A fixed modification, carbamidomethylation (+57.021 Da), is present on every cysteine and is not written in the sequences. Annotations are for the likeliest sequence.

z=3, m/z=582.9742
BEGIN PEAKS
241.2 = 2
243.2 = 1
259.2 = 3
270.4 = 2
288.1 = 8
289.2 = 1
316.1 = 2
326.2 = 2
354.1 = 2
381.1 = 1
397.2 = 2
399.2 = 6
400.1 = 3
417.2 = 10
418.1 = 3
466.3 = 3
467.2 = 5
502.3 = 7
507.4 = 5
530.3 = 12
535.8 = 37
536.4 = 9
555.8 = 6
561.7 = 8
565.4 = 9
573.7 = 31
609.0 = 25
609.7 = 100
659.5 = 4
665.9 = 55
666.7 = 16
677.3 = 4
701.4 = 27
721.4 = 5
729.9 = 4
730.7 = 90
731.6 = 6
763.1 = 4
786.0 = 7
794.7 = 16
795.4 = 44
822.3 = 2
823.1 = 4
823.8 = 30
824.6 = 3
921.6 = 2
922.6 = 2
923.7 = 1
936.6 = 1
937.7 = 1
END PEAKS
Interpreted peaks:
  507.4 y9++
  535.8 y10++
  609.7 y11++
  665.9 y12++
  730.7 y13++
  795.4 y14++
  823.8 y15++
  288.1 b3+
  417.2 b4+
  530.3 b5+
  677.3 b6+
  721.4 y13-H2O++
  786.0 y14-H2O++
  399.2 b4-H2O+
  502.3 a5+
  418.1 b4+ M+1
Suggested sequence: TGEEIFGTIGM[+15.9949]R[+6.0201]PNAK[+4.0251] 99%
Monoisotopic mass: 1745.9016 Da
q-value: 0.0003
Source protein: Protein arginine N-methyltransferase 1 (PRMT1, Q99873)
Location: 327-342
Protein's organism: Homo sapiens
Neutral mass: 1745.901 Da
Residues whose order the peaks leave open: T8-K16

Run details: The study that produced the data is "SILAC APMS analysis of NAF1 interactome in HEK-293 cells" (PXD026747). Sample species: Homo sapiens. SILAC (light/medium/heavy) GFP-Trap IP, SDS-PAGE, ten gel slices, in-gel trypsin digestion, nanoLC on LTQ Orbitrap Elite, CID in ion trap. The sample: strain: Flp-In T-REx 293; material: cells; time: 3 h induction. Proteins were digested with trypsin. Recorded on LTQ Orbitrap Elite. Fragment m/z values are accurate only to about 0.5.